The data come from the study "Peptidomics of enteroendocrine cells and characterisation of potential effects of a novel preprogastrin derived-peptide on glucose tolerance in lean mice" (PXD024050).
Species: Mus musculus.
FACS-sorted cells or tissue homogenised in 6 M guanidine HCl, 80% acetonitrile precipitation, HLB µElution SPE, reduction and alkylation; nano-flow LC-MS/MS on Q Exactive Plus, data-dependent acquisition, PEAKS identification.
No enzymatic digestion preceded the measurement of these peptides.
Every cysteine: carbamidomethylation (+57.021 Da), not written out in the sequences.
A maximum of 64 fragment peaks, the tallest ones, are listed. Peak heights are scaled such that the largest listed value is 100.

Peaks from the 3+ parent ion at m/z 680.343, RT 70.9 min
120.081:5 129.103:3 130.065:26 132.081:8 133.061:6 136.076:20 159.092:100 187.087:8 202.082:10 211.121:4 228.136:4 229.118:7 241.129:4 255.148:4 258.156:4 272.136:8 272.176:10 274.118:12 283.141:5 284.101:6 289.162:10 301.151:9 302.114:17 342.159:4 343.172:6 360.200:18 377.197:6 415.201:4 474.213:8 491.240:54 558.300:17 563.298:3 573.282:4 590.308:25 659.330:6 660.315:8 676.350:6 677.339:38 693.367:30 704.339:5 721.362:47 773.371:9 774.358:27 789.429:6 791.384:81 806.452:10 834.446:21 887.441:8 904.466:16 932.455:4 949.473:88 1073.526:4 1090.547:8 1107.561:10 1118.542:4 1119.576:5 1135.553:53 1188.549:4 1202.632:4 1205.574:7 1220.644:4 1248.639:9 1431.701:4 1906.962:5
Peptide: TRVSNYIDWINSVMARN
Conf.: very strong, 99%
Next best: none close
Mods: none
Molecular formula: C88H139N27O27S
Theoretical neutral mass: 2038.0054 Da
Cleavages seen: 13 of 16
Protein match: Chymotrypsin-like elastase family member 2A (Cela2a, P05208)
Position in protein: 255-271
Protein's organism: Mus musculus
Residues the ladder does not order: T1-R2, V3-N5
Assigned peaks: 133.061 (y(1)); 136.076 (immonium Y); 159.092 (immonium W); 202.082 (int SN); 228.136 (int IN); 229.118 (int ID); 241.129 (b(2)-NH3); 258.156 (b(2)); 272.136 (y(2)-NH3); 274.118 (int DW-CO); 283.141 (int VSN-H2O); 289.162 (y(2)); 301.151 (int VSN); 302.114 (int DW); 343.172 (y(3)-NH3); 360.200 (y(3)); 415.201 (int IDW); 474.213 (y(4)-NH3); 491.240 (y(4)); 558.300 (b(5)); 573.282 (y(5)-NH3); 590.308 (y(5)); 659.330 (y(6)-H2O); 660.315 (y(6)-NH3); 677.339 (y(6)); 693.367 (a(6)); 704.339 (b(6)-NH3); 721.362 (b(6)); 773.371 (y(7)-H2O); 774.358 (y(7)-NH3); 791.384 (y(7)); 806.452 (a(7)); 834.446 (b(7)); 887.441 (y(8)-NH3); 904.466 (y(8)); 932.455 (b(8)-NH3); 949.473 (b(8)); 1073.526 (y(9)-NH3); 1090.547 (y(9)); 1107.561 (a(9)); 1135.553 (b(9)); 1188.549 (y(10)-NH3); 1205.574 (y(10)); 1220.644 (a(10)); 1248.639 (b(10)); 1431.701 (b(12)-H2O); 1906.962 (b(16))